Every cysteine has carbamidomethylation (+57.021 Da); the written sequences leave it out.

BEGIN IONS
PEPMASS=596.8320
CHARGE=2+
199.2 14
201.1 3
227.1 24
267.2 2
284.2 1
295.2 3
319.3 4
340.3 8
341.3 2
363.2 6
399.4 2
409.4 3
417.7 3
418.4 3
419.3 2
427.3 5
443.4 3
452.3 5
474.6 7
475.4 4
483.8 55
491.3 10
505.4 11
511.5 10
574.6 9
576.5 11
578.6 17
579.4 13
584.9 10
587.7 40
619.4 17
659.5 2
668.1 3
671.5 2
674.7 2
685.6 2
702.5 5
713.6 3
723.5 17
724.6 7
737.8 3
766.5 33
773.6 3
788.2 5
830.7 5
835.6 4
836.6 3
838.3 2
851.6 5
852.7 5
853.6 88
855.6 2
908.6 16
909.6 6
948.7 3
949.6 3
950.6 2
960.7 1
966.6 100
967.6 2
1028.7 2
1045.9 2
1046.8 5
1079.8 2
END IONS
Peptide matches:
* LLLSFQQSEK 0.99
Matched intensity: 67%
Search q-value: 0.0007
Organism: Staphylococcus aureus
Observed mass: 1191.649 Da
Interpreted peaks:
m/z 199.2: a2
m/z 227.1: b2
m/z 340.3: b3
m/z 363.2: y3
m/z 409.4: b4-H2O
m/z 483.8: y8++
m/z 491.3: y4
m/z 574.6: b5
m/z 587.7: precursor-H2O++
m/z 619.4: y5
m/z 685.6: b6-NH3
m/z 702.5: b6
m/z 766.5: y6
m/z 830.7: b7
m/z 835.6: y7-H2O
m/z 853.6: y7
m/z 948.7: y8-H2O
m/z 966.6: y8
m/z 967.6: y8 isotope
m/z 1046.8: b9

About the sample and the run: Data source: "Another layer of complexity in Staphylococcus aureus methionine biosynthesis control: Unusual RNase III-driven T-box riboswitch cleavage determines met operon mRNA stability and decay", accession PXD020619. The biological source of the sample is Staphylococcus aureus subsp. aureus str. Newman. Conditions of this sample: strain: Newman; material: cells; medium: chemically defined medium without methionine; treatment: methionine addition after methionine deprivation; dose: 10 mM methionine. The proteins underwent trypsin digestion. Fragment masses are of low resolution, good to about 0.5 m/z.